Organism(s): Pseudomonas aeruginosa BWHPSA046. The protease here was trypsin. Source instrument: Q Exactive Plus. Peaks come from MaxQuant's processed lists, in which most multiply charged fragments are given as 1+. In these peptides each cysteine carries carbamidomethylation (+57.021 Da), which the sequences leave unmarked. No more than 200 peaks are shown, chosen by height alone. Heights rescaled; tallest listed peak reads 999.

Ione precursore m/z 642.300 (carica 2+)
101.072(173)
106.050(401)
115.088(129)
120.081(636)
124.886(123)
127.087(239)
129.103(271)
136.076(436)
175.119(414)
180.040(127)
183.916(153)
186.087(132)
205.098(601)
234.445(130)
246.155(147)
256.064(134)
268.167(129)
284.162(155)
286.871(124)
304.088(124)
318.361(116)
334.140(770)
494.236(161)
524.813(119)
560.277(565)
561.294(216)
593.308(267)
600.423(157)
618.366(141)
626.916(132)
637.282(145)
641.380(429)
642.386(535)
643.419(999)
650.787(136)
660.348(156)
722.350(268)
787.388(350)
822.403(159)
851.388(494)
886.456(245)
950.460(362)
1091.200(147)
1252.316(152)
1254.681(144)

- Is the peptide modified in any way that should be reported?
  Yes. Modification(s): oxidation on M9.

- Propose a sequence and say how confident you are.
  FGEVEEVAM(+15.99)TR
Confidence: 99%

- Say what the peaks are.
  m/z 120.081: imm. F
m/z 175.119: y1
m/z 205.098: b2
m/z 334.140: b3
m/z 494.236: y4
m/z 593.308: y5
m/z 722.350: y6
m/z 851.388: y7
m/z 886.456: y8-CH4SO
m/z 950.460: y8

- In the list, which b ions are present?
  b2 and b3.

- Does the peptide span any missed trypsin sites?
  No, none.